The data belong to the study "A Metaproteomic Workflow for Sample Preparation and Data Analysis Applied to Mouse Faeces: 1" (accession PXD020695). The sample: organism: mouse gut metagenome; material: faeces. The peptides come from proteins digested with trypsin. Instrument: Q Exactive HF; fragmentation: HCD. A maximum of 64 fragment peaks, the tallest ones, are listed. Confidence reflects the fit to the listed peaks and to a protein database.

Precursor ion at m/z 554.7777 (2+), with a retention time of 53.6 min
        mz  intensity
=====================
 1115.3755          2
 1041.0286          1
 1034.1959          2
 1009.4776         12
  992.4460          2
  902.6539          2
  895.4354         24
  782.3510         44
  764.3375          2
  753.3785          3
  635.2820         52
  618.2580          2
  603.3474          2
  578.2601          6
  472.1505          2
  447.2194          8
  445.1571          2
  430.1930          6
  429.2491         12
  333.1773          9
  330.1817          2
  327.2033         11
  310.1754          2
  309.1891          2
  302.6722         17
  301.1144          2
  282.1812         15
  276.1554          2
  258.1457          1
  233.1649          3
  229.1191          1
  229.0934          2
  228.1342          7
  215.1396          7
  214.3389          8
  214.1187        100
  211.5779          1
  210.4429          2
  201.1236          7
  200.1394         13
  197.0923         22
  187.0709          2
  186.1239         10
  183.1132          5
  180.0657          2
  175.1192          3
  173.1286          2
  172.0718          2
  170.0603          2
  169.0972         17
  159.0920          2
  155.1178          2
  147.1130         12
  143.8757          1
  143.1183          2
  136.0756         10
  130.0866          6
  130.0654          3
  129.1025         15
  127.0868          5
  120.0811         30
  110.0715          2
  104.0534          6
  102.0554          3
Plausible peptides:
- VNLFGMNGEK [confident, 99%]
Mass error: +2.3 ppm; Intensity explained: 74%; Bond coverage: 9 of 9; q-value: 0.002; Measured neutral mass: 1107.541 Da; Residues whose order the peaks leave open: none
Fragment annotation: y1 147.1130, y2 276.1554, y3 333.1773, y4 447.2194, y5 578.2601, y6 635.2820, y7 782.3510, y8 895.4354, y9 1009.4776, b2 214.1187, b3 327.2033, y1-H2O 129.1025, y1-NH3 130.0866, y2-H2O 258.1457, y4-NH3 430.1930, y6-NH3 618.2580, y7-H2O 764.3375, y9-NH3 992.4460, b2-NH3 197.0923, b3-H2O 309.1891, b3-NH3 310.1754, a2 186.1239, int(NG) 172.0718, int(GE) 187.0709, int(NL-CO) 200.1394, int(NL) 228.1342, int(NGE) 301.1144, immonium E 102.0554, immonium M 104.0534, immonium F 120.0811